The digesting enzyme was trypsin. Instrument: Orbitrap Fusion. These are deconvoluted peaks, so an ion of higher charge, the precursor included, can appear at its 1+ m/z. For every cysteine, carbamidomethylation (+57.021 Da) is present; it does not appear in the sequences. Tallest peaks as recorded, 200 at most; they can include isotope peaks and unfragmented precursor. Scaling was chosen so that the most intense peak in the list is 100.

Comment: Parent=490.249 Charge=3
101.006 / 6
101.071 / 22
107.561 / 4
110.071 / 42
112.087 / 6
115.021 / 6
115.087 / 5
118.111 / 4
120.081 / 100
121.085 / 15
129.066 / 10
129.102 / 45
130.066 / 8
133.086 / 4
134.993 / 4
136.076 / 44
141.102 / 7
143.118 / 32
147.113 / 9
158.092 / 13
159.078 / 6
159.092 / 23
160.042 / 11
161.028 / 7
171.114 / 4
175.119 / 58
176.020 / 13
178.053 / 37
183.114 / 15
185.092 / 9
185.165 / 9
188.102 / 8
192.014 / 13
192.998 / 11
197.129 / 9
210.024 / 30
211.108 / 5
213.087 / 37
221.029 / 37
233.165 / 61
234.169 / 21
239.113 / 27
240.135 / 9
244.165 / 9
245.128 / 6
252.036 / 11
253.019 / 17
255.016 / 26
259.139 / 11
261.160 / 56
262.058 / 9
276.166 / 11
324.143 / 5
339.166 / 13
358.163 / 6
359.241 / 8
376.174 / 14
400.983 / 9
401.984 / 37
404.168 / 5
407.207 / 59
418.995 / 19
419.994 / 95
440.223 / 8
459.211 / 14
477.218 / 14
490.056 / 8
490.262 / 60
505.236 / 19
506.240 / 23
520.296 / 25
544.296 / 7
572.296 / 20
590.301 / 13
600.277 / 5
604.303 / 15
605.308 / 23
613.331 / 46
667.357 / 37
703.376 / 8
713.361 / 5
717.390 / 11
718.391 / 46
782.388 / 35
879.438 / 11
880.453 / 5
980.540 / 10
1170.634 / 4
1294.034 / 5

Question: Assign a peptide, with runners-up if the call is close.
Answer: THHTLPDFIMTR, confident

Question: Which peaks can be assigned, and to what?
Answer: imm F (120.081), y3+ (407.207), y1+ (175.119), imm H (110.071), y5+ (667.357), y6+ (782.388), b2+ (239.113), y4+ (520.296), b5-H2O+ (572.296), imm F iso1 (121.085), b3+ (376.174), b4-H2O+ (459.211), b4+ (477.218), y1-NH3+ (158.092), b5+ (590.301), y2-NH3+ (259.139), y7+ (879.438), y2+ (276.166), y7++ (440.223), b3-H2O+ (358.163), imm R-NH3 (112.087)